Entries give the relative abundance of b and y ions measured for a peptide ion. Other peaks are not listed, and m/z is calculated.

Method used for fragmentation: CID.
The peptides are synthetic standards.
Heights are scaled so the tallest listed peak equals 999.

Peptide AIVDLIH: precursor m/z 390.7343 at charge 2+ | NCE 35
185.128 370 b2
269.161 10 y2
284.197 70 b3
298.674 40 y5 2+
355.216 20 y6 2+
382.245 30 y3
497.272 180 y4
512.308 10 b5
596.340 999 y5

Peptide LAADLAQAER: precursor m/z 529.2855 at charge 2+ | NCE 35
175.119 220 y1
185.128 260 b2
256.166 150 b3
304.162 320 y2
344.193 80 y6 2+
371.193 789 b4
375.199 350 y3
401.706 80 y7 2+
437.225 270 y8 2+
472.743 200 y9 2+
484.277 589 b5
503.257 559 y4
555.314 220 b6
574.294 999 y5
683.372 180 b7
687.378 460 y6
754.409 130 b8
802.405 410 y7
873.442 859 y8
883.452 150 b9
944.480 110 y9

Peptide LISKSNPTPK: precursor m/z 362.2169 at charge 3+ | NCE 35
227.175 110 b2
421.243 80 b8 2+
429.738 999 y8 2+
486.280 130 y9 2+
643.377 20 b6

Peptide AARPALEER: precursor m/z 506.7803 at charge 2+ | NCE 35
175.119 160 y1
299.183 140 b3
304.162 749 y2
357.693 40 y6 2+
433.204 20 y3
435.743 30 y7 2+
467.272 20 b5
546.288 20 y4
580.357 100 b6
617.325 20 y5
709.399 999 b7
714.378 490 y6
838.442 250 b8

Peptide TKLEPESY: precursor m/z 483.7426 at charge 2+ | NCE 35
182.081 90 y1
230.150 90 b2
269.113 100 y2
343.234 40 b3
393.206 30 b7 2+
472.277 979 b4
495.209 999 y4
624.251 50 y5
698.372 130 b6
737.335 140 y6
785.404 150 b7

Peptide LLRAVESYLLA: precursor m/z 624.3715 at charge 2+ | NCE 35
203.139 60 y2
227.175 10 b2
316.223 20 y3
383.277 20 b3
466.764 40 b8 2+
479.286 20 y4
511.287 20 y9 2+
523.306 490 b9 2+
553.382 30 b5
566.318 290 y5
579.848 999 b10 2+
682.425 60 b6
695.361 20 y6
769.457 30 b7
932.520 90 b8
1045.604 360 b9

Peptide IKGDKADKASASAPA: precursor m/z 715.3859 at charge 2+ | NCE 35
242.186 10 b2
258.145 10 y3
299.208 10 b3
414.235 50 b4
416.214 20 y5
507.783 30 b10 2+
508.772 30 y11 2+
542.330 40 b5
543.301 60 b11 2+
566.286 70 y12 2+
574.283 30 y7
586.817 50 b12 2+
594.796 50 y13 2+
613.367 210 b6
622.336 999 b13 2+
658.844 90 y14 2+
670.862 120 b14 2+
702.378 120 y8
728.394 70 b7
817.405 60 y9
856.489 40 b8
888.442 80 y10
927.526 40 b9
1014.558 30 b10
1016.537 110 y11
1085.595 60 b11
1172.627 40 b12
1188.585 70 y13
1243.664 400 b13

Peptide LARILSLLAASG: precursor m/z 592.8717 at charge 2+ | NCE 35
234.108 60 y3
305.146 60 y4
341.230 20 b3
384.261 20 b7 2+
418.230 90 y5
440.803 70 b8 2+
454.314 40 b4
476.321 320 b9 2+
511.840 999 b10 2+
531.314 50 y6
536.330 20 y11 2+
555.356 999 b11 2+
567.398 160 b5
618.346 70 y7
654.430 50 b6
731.430 10 y8
767.514 190 b7
880.598 390 b8
951.635 320 b9
1022.672 230 b10

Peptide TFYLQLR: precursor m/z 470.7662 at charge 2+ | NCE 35
175.119 10 y1
249.123 330 b2
288.203 50 y2
346.708 30 y5 2+
412.187 100 b3
416.262 90 y3
525.271 40 b4
529.346 160 y4
653.329 20 b5
692.409 999 y5
766.413 20 b6